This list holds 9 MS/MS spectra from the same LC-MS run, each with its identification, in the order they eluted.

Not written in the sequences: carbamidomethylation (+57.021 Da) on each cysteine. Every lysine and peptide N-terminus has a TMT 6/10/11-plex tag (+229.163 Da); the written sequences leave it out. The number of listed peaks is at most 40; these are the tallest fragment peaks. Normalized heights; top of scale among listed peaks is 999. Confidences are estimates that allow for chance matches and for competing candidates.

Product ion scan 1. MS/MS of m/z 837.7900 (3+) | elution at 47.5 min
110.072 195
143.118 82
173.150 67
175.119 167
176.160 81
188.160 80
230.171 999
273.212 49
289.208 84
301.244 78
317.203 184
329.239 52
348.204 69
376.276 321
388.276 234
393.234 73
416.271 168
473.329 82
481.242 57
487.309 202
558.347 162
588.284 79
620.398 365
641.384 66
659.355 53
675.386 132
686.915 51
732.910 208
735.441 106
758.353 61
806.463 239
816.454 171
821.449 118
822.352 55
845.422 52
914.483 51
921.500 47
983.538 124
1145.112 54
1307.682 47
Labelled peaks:
376.276: y1
620.398: y3
806.463: y5
732.910: y9^2
317.203: b1
416.271: b2
487.309: b3
558.347: b4
641.384: b5-CH4SO
983.538: b9-CH4SO
289.208: a1
388.276: a2
816.454: p-CH4SO^3
659.355: int(DGKE)
230.171: whole tag
Peptide: SVAAM(+15.99)GGIDGKEDGEPFK [confident]
Monoisotopic mass: 2510.3295 Da; Intensity explained: 64%

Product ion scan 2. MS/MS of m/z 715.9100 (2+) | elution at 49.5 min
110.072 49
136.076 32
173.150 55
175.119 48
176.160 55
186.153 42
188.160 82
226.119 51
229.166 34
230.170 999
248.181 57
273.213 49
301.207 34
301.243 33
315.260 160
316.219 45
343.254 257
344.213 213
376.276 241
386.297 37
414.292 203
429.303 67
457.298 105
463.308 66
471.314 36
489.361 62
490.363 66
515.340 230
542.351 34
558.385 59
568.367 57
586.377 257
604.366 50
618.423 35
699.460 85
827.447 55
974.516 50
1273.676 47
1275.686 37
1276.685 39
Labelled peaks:
376.276: y1
463.308: y2
827.447: y6
974.516: y7
344.213: b1
457.298: b2
604.366: b3
316.219: a1
429.303: a2
136.076: Y immonium
230.170: whole tag
Peptide: NLFGSGYSK [confident]
Monoisotopic mass: 1429.7971 Da; Intensity explained: 46%

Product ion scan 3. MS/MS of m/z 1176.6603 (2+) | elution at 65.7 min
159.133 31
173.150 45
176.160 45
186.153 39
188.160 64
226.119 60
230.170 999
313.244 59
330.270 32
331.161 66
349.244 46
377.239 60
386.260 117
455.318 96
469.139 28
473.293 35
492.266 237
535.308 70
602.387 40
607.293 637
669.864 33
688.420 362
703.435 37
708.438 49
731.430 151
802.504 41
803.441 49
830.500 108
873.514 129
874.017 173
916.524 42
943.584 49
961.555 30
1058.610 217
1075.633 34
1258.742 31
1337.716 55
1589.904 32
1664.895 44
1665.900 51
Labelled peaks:
331.161: y3
688.420: y4
803.441: y5
916.524: y6
873.514: y11^2
377.239: b1
492.266: b2
607.293: b3
1337.716: b7
1664.895: b10
349.244: a1
602.387: int(PKF)
731.430: int(PKFE)
830.500: int(PKFEV)
943.584: int(PKFEVI)
230.170: whole tag
874.017: y11^2 isotope
1665.900: b10 isotope
Peptide: FDDPKFEVIDKPQS [confident]
Monoisotopic mass: 2351.2981 Da; Intensity explained: 73%

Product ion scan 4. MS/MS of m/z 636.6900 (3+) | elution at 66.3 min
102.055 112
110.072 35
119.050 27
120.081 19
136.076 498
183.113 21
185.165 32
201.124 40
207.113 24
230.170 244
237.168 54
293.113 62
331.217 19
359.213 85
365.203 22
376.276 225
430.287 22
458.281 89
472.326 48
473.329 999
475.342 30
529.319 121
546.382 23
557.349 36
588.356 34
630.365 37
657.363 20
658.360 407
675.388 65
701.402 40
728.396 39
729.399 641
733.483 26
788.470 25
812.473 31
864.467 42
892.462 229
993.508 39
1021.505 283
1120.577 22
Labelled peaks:
376.276: y1
473.329: y2
237.168: y2^2
588.356: y3
675.388: y4
788.470: y5
359.213: b1
458.281: b2
529.319: b3
658.360: b4
729.399: b5
892.462: b6
1021.505: b7
1120.577: b8
331.217: a1
430.287: a2
630.365: a4
701.402: a5
864.467: a6
993.508: a7
183.113: int(LS-H2O)
201.124: int(LS)
293.113: int(YE)
102.055: E immonium
136.076: Y immonium
230.170: whole tag
Peptide: EVAEAYEVLSDPK [fairly confident]
Monoisotopic mass: 1907.0294 Da; Intensity explained: 92%

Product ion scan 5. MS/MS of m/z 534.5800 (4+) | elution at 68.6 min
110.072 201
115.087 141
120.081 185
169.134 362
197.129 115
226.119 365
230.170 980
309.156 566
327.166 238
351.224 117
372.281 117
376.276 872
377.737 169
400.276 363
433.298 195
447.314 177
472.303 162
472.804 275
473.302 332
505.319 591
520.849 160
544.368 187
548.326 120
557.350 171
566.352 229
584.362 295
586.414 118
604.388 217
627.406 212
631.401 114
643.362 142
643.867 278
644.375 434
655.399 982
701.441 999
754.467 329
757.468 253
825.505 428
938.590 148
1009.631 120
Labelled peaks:
376.276: y1
505.319: y2
604.388: y3
701.441: y4
351.224: y4^2
400.276: b2
584.362: b4
655.399: b5
754.467: b6
825.505: b7
938.590: b8
1009.631: b9
566.352: b4-H2O
372.281: a2
627.406: a5
169.134: int(VP-CO)
197.129: int(VP)
226.119: int(PQ)
309.156: int(PQT-H2O)
327.166: int(PQT)
230.170: whole tag
Peptide: GLPSAVALAPQTVPVEK [confident]
Monoisotopic mass: 2134.2767 Da; Intensity explained: 69%

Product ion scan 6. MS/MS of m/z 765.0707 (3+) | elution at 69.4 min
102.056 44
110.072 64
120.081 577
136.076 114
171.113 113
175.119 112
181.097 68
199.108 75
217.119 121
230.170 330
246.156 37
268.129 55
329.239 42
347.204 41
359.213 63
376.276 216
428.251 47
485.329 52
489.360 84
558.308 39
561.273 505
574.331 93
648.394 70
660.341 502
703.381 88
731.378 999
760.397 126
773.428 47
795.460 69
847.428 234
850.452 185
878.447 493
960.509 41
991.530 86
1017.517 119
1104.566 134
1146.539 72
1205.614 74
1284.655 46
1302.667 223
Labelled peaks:
175.119: y1
246.156: y2
347.204: y3
574.331: y5
703.381: y6
760.397: y7
847.428: y8
960.509: y9
1104.566: y11
1205.614: y12
1302.667: y13
359.213: b1
561.273: b3
660.341: b4
731.378: b5
878.447: b6
991.530: b7
1284.655: y13-H2O
850.452: a6
171.113: int(VA)
181.097: int(PT-H2O)
199.108: int(PT)
102.056: E immonium
120.081: F immonium
230.170: whole tag
Peptide: ESDVAFIPTSGLSGENLTAR [confident]
Monoisotopic mass: 2292.1800 Da; Intensity explained: 81%

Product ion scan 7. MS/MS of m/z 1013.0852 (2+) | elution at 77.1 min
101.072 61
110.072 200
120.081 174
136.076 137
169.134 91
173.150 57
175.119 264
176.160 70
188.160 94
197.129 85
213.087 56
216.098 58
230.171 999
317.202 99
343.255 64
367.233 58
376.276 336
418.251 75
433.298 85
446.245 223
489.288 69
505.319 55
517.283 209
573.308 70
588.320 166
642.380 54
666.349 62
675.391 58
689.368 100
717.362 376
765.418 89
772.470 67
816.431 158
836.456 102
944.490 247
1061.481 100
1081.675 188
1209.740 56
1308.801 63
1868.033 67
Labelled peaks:
175.119: y1
772.470: y7
1081.675: y10
1209.740: y11
1308.801: y12
317.202: b1
446.245: b2
517.283: b3
588.320: b4
717.362: b5
816.431: b6
944.490: b7
418.251: a2
489.288: a3
689.368: a5
169.134: int(PV-CO)
197.129: int(PV)
216.098: int(SQ)
367.233: int(PVIG)
101.072: Q immonium
230.171: whole tag
Peptide: SEAAEVQPVIGISQLVR [confident]
Monoisotopic mass: 2024.1469 Da; Intensity explained: 66%

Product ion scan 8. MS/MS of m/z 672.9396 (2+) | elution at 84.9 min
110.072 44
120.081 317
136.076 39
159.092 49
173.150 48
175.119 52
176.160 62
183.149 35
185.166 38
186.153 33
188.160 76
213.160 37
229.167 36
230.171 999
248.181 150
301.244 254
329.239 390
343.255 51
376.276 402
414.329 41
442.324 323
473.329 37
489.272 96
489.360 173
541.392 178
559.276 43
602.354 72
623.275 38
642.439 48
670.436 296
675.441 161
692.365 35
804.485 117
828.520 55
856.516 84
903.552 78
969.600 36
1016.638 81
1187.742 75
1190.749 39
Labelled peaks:
376.276: y1
489.360: y2
675.441: y3
804.485: y4
903.552: y5
1016.638: y6
329.239: b1
442.324: b2
541.392: b3
670.436: b4
856.516: b5
969.600: b6
301.244: a1
414.329: a2
642.439: a4
828.520: a5
185.166: int(LV-CO)
213.160: int(LV)
159.092: W immonium
230.171: whole tag
Peptide: VLVEWLK [confident]
Monoisotopic mass: 1343.8583 Da; Intensity explained: 74%

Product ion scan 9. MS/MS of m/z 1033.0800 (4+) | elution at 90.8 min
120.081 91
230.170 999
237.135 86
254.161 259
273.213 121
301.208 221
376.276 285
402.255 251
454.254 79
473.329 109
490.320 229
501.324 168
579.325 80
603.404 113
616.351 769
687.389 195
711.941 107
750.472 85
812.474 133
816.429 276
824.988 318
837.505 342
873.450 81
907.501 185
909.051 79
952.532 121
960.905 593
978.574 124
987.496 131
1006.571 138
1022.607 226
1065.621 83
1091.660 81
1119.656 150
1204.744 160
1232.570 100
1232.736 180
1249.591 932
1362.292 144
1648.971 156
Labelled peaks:
376.276: y1
490.320: y2
603.404: y3
750.472: y4
837.505: y5
952.532: y6
1065.621: y7
711.941: y8^2
1648.971: y10
824.988: y10^2
960.905: y21^3
301.208: b1
402.255: b2
501.324: b3
616.351: b4
687.389: b5
816.429: b6
873.450: b7
987.496: b8
1249.591: b10
1232.570: b10-NH3
273.213: a1
473.329: a3
254.161: int(PR)
579.325: int(PRPVE)
812.474: int(PEKLD)
120.081: F immonium
230.170: whole tag
Peptide: ATVDAEGNFDPRPVETLNVIIPEKLDSFINK [confident]
Monoisotopic mass: 4128.2715 Da; Intensity explained: 82%

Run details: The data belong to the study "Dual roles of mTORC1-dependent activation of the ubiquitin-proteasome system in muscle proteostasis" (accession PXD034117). The specimen is from Mus musculus. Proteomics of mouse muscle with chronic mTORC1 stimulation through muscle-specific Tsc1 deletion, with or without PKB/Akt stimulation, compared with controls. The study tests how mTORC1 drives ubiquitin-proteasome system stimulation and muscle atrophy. Sample details: material: skeletal muscle. The peptides come from proteins digested with trypsin. Recorded on Q Exactive HF.